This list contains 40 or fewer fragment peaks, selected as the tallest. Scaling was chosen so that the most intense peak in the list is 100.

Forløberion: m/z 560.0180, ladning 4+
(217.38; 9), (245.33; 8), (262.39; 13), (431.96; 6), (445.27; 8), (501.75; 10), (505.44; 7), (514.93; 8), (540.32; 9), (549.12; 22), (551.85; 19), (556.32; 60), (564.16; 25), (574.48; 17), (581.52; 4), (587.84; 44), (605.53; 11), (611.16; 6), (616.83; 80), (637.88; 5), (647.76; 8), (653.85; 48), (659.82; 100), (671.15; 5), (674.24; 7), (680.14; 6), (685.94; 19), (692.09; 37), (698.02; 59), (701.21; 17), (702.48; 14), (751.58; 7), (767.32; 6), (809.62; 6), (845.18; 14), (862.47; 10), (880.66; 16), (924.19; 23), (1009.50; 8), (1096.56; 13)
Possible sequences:
1) FNESAADRHISFC[+57.0215]KEQAAR (99%)
Matched intensity: 27%
Backbone bonds with an ion: 14 of 18
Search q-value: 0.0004
Protein match: Zinc finger C2HC domain-containing protein 1A (ZC2HC1A, A0ABM5GBY0)
Protein positions: 129-147
Neutral mass: 2236.043 Da
Residues the ladder does not order: F1-N2, Q16-R19
Matched peaks: b2 at 262.39, y7++ at 431.96, y4 at 445.27, y12+++ at 501.75, y8++ at 505.44, b9++ at 514.93, y9++ or b5 at 549.12, y5 at 574.48, y10++ at 605.53, y11++ at 674.24, y6 at 702.48, y13++ at 809.62, y14++ at 845.18, y7 at 862.47, y15++ at 880.66, y16++ at 924.19, y8 at 1009.50, y9 at 1096.56

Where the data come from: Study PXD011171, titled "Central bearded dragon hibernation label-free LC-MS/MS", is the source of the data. The specimen is from Pogona vitticeps. Digestion was done with trypsin. The peptides were measured on Orbitrap Fusion Lumos. MS2 resolution: low (0.5 m/z tolerance).